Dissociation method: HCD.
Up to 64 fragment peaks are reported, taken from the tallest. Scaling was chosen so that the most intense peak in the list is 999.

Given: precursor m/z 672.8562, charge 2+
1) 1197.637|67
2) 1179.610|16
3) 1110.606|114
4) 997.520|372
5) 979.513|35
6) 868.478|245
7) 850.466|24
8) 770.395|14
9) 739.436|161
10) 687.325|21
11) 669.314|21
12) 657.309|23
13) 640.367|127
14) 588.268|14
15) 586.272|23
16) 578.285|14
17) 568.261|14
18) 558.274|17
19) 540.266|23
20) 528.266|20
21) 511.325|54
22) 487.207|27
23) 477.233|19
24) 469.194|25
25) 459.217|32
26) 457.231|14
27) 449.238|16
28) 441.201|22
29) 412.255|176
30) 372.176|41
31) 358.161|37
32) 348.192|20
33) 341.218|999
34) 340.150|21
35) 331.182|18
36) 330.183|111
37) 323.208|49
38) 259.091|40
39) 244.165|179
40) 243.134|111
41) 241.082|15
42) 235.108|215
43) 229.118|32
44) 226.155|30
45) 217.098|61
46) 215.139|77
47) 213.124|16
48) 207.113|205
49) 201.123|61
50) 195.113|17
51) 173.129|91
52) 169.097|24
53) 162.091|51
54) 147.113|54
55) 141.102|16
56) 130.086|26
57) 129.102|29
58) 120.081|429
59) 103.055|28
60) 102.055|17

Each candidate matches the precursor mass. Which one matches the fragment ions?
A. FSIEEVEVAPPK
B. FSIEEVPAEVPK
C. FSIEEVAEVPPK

Select A (FSIEEVEVAPPK).

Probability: 99%
Explained peaks: [(147.113, "y1"), (244.165, "y2"), (341.218, "y3"), (412.255, "y4"), (511.325, "y5"), (640.367, "y6"), (739.436, "y7"), (868.478, "y8"), (997.520, "y9"), (1110.606, "y10"), (1197.637, "y11"), (235.108, "b2"), (348.192, "b3"), (477.233, "b4"), (129.102, "y1-18"), (130.086, "y1-17"), (226.155, "y2-18"), (323.208, "y3-18"), (850.466, "y8-18"), (979.513, "y9-18"), (217.098, "b2-18"), (330.183, "b3-18"), (588.268, "b5-18"), (207.113, "a2"), (449.238, "a4"), (141.102, "internal AP-28"), (169.097, "internal AP"), (173.129, "internal SI-28"), (195.113, "internal PP"), (201.123, "internal SI"), (215.139, "internal IE-28"), (229.118, "internal EV"), (241.082, "internal EE-18"), (243.134, "internal IE"), (259.091, "internal EE"), (340.150, "internal EEV-18"), (358.161, "internal EEV"), (372.176, "internal IEE"), (457.231, "internal EVEV"), (487.207, "internal EEVE"), (102.055, "imm(E)"), (120.081, "imm(F)")]